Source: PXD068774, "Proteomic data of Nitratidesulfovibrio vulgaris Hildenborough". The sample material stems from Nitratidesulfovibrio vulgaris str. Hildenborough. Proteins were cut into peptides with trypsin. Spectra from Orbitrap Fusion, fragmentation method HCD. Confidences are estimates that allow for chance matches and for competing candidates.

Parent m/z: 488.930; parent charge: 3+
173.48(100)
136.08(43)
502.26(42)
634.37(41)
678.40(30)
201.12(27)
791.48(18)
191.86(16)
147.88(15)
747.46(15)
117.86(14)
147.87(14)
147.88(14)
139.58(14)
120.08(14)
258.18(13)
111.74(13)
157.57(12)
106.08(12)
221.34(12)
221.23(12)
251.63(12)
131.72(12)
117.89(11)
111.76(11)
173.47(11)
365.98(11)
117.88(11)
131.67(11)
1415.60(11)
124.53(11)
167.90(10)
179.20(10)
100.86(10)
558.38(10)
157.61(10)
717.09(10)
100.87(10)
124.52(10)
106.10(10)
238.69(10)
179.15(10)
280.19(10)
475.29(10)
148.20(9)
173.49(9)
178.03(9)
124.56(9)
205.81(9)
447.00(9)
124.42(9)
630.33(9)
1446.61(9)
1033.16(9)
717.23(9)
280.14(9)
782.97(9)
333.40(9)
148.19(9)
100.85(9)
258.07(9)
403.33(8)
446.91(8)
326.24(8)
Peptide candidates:
- VLLYPVYDPETR (uncertain)
Measured neutral mass: 1463.768 Da
Labelled peaks:
173.48(100) <?>
136.08(43) <imm(Y)>
502.26(42) <y4>
634.37(41) <?>
678.40(30) <?>
201.12(27) <?>
791.48(18) <?>
191.86(16) <?>
147.88(15) <?>
747.46(15) <?>
117.86(14) <?>
147.87(14) <?>
147.88(14) <?>
139.58(14) <?>
120.08(14) <?>
258.18(13) <?>
111.74(13) <?>
157.57(12) <?>
106.08(12) <?>
221.34(12) <?>
221.23(12) <?>
251.63(12) <y4^2+>
131.72(12) <?>
117.89(11) <?>
111.76(11) <?>
173.47(11) <?>
365.98(11) <?>
117.88(11) <?>
131.67(11) <?>
1415.60(11) <?>
124.53(11) <?>
167.90(10) <?>
179.20(10) <?>
100.86(10) <?>
558.38(10) <?>
157.61(10) <?>
717.09(10) <?>
100.87(10) <?>
124.52(10) <?>
106.10(10) <?>
238.69(10) <?>
179.15(10) <?>
280.19(10) <?>
475.29(10) <?>
148.20(9) <?>
173.49(9) <?>
178.03(9) <?>
124.56(9) <?>
205.81(9) <?>
447.00(9) <?>
124.42(9) <?>
630.33(9) <?>
1446.61(9) <?>
1033.16(9) <?>
717.23(9) <?>
280.14(9) <?>
782.97(9) <?>
333.40(9) <?>
148.19(9) <?>
100.85(9) <?>
258.07(9) <?>
403.33(8) <?>
446.91(8) <?>
326.24(8) <b3>